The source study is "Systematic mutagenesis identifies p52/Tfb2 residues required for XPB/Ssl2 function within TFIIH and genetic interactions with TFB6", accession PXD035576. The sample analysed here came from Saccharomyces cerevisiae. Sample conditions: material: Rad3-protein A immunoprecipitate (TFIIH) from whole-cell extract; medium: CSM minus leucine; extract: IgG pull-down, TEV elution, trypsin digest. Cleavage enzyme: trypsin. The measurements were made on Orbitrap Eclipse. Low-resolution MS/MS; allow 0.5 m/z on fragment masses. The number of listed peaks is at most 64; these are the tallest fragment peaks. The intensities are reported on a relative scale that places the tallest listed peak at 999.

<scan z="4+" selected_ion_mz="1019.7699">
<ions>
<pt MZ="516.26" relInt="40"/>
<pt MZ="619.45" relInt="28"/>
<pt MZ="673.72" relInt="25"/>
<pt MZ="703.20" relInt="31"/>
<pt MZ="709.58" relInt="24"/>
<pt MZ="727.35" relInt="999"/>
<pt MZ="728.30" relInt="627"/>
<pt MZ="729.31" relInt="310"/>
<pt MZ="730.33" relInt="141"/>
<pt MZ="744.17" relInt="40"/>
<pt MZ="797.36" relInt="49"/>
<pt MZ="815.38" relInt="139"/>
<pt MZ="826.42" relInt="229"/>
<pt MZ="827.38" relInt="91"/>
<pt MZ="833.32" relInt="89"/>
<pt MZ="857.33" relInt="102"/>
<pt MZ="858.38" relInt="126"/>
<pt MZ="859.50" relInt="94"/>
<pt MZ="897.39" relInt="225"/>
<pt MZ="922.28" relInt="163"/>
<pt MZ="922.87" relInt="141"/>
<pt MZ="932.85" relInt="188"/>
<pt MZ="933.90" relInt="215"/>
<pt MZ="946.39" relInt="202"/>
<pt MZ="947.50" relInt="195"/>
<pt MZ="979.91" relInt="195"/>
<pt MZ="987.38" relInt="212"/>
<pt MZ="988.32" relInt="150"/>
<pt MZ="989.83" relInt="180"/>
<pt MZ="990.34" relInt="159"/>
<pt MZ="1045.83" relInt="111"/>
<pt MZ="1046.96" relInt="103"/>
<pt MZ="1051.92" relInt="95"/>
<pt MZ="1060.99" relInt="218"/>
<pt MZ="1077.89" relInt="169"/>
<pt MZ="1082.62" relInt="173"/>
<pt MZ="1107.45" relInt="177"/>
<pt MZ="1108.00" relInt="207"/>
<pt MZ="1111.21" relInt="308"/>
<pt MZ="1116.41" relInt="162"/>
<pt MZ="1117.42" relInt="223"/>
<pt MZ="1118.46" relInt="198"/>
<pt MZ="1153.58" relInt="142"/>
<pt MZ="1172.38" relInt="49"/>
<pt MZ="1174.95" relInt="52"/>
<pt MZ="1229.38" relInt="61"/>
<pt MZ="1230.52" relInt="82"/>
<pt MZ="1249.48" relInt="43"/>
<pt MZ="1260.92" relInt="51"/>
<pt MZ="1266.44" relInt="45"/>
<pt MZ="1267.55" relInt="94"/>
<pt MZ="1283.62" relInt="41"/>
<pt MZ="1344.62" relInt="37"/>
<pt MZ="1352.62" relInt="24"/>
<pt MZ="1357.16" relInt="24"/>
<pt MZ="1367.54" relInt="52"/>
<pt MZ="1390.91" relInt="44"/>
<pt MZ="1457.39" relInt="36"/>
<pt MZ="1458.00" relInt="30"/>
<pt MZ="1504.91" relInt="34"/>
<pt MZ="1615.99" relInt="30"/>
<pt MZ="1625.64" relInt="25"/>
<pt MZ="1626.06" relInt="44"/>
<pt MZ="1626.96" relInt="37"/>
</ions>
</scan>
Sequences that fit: {"DIATFATLISTYEEGFLLIIEPYEIENAAVPNPIMR, carrying a sodium ion in place of a proton (+21.982 Da) at an undetermined site": "low, 40%"}
Annotation: 516.26 = y4, 619.45 = b6, 727.35 = y6, 815.38 = b8-H2O, 826.42 = y7, 827.38 = y7 M+1, 833.32 = b8, 857.33 = y15++, 897.39 = y8, 932.85 = y16++, 946.39 = b9, 1045.83 = y18++, 1082.62 = y10, 1116.41 = b11-H2O, 1230.52 = b22++, 1367.54 = b24-H2O++, 1626.06 = b29++